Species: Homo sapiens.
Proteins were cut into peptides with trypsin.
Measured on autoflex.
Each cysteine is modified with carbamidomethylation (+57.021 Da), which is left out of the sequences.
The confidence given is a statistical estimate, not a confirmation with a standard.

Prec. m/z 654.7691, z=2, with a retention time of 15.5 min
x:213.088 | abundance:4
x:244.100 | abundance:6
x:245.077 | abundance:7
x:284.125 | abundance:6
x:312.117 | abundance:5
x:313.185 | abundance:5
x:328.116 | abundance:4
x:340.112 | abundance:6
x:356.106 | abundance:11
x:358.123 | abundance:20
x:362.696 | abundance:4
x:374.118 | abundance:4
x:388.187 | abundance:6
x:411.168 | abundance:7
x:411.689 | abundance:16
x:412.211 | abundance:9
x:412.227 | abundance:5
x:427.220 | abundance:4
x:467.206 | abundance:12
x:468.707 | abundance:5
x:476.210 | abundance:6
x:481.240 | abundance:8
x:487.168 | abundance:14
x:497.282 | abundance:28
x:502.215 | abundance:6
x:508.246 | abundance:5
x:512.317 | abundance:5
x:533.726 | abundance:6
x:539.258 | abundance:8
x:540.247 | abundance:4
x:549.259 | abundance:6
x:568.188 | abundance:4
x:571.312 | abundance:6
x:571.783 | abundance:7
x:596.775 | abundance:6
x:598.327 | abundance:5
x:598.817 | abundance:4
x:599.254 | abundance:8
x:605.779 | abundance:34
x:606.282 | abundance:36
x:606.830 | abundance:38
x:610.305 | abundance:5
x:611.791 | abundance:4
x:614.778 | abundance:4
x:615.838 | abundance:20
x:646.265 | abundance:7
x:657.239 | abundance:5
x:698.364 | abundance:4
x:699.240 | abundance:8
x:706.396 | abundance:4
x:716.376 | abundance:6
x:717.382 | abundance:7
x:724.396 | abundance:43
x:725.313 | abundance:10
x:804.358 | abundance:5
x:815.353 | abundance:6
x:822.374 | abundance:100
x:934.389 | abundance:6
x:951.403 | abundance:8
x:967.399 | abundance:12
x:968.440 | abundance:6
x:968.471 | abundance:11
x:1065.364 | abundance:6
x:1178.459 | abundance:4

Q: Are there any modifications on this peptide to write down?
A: The answer is yes: acetylation on the N-terminus and phosphorylation on S9.

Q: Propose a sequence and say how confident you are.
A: [Acetyl]-AEDEPDAKS[Phospho]PK
Match confidence: 0.99

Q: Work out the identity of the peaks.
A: 822.37 (y7); 724.40 (y7-H3PO4); 606.28 (parent-H3PO4++ 13C); 605.78 (parent-H3PO4++); 358.12 (b3); 411.69 (y7++); 487.17 (b4); 967.40 (b9-H3PO4); 467.21 (y8-H2O++); 356.11 (EDE-H2O internal); 968.47 (y9-H3PO4); 725.31 (y6); 699.24 (b6); 951.40 (y8); 539.26 (y4); 411.17 (y3); 245.08 (ED internal); 646.27 (parent-NH3++); 284.13 (PDA internal); 934.39 (y8-NH3); 533.73 (y9++); 476.21 (y8++); 549.26 (y10-H3PO4++); 340.11 (b3-H2O); 1065.36 (b9); 313.19 (y3-H3PO4); 512.32 (y5-H3PO4); 610.31 (y5); 804.36 (y7-H2O); 213.09 (PD internal); 1178.46 (y10-NH3); 362.70 (y7-H3PO4++); 374.12 (EDE internal); 427.22 (y8-H3PO4++)

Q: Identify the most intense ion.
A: Identity of m/z 822.374: y7 - the last 7 residues (PDAKSPK), charge 1+.